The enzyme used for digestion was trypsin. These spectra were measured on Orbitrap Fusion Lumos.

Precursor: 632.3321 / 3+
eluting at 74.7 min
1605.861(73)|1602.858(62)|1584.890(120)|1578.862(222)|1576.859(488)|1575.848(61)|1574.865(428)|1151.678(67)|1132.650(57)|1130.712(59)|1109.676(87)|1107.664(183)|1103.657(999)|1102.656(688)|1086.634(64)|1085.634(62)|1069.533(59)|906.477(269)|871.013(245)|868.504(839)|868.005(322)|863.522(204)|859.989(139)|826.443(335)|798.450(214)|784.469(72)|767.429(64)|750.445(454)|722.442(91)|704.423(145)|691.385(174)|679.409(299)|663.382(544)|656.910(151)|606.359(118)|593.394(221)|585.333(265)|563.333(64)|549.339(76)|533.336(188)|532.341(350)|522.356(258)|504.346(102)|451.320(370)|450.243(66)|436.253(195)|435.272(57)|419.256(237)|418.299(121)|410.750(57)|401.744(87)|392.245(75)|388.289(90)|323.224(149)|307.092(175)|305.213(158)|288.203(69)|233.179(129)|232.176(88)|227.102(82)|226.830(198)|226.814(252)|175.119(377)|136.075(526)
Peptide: (+304.21)-MLGGYYSQQQFLR, high
Elemental formula: C80[13C]7H132N20[15N]2O23S; Precursor mass error: +0.7 ppm; Explained intensity: 24%; Bond coverage: 11 of 12; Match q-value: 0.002; Observed mass: 1893.974 Da; Cleavage: one end was not made by the enzyme
Annotated peaks:
* 663.382 = b4
* 136.075 = Y immonium
* 175.119 = y1
* 826.443 = b5
* 906.477 = y7
* 798.450 = a5
* 436.253 = b1
* 691.385 = y5
* 305.213 = cleaved tag
* 606.359 = b3
* 549.339 = b2
* 288.203 = y2
* 563.333 = y4
* 1069.533 = y8
* 435.272 = y3